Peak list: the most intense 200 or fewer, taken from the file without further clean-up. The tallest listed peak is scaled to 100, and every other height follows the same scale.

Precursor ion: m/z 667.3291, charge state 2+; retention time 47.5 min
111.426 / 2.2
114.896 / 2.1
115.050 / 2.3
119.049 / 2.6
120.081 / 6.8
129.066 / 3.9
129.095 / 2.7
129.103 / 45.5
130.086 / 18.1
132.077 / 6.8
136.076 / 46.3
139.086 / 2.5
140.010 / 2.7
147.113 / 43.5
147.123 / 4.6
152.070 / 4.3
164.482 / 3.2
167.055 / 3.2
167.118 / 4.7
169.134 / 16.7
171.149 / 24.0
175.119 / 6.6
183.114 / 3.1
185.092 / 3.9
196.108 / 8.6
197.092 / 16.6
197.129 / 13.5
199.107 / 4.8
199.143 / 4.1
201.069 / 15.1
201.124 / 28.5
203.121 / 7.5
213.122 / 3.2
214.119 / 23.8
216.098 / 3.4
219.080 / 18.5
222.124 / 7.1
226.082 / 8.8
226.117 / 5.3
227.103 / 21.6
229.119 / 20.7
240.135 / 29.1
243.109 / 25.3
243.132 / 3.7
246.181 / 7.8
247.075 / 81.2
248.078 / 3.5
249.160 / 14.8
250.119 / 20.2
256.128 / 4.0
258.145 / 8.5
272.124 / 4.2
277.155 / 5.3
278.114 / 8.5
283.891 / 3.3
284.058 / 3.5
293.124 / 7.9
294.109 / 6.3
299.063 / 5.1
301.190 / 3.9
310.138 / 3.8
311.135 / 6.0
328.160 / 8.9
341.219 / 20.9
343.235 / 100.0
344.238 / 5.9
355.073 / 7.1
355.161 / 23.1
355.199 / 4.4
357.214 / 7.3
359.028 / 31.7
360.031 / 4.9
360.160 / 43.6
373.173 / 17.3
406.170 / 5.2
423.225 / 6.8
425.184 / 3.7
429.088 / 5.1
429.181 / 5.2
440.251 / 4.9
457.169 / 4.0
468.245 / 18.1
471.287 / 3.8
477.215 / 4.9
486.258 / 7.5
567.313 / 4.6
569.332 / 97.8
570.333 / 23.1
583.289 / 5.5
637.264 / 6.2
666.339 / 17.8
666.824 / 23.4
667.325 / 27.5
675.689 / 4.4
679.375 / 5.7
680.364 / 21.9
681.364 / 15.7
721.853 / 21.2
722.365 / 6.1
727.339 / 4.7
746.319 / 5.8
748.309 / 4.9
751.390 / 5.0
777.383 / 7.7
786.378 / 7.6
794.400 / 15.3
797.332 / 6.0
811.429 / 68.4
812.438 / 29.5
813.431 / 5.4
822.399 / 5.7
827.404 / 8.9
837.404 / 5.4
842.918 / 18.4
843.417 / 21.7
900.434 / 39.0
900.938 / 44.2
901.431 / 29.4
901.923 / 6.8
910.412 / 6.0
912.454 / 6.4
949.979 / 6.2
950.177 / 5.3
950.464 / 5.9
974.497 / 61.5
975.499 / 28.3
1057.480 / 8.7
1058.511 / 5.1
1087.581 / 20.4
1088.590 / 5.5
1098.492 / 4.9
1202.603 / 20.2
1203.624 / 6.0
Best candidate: MDLYNQPEPVK (prob. 99%)
Modified residues: none; Monoisotopic mass: 1332.6384 Da; Protein match: Interleukin-36 alpha (IL36A, Q9UHA7); Position in protein: 93-103; Protein's organism: Homo sapiens; Neutral mass: 1332.644 Da
Annotated peaks:
y1: 147.113
y2: 246.181
y3: 343.235
y5: 569.332
y7: 811.429
y8: 974.497
y9: 1087.581
y10: 1202.603
b2: 247.075
b3: 360.160
b5: 637.264
y1-H2O: 129.103
y1-NH3: 130.086
y6-H2O: 679.375
y6-NH3: 680.364
y7-NH3: 794.400
a2: 219.080
prec^2: 667.325
internal PV-CO: 169.134
internal PV: 197.129
internal PE-CO: 199.107
internal DL-CO: 201.124
internal QP: 226.117
internal PE: 227.103
internal DL: 229.119
internal NQ: 243.109
internal LY-CO: 249.160
internal YN-CO: 250.119
internal LY: 277.155
internal YN: 278.114
internal QPE: 355.161
internal YNQ: 406.170
internal PEPV: 423.225
imm(Y): 136.076
b2+i: 248.078
y3+i: 344.238
y5+i: 570.333
y6-NH3+i: 681.364
y7+i: 812.438
y8+i: 975.499
y9+i: 1088.590

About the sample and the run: Sample organism: Homo sapiens. Fragmentation mode: HCD.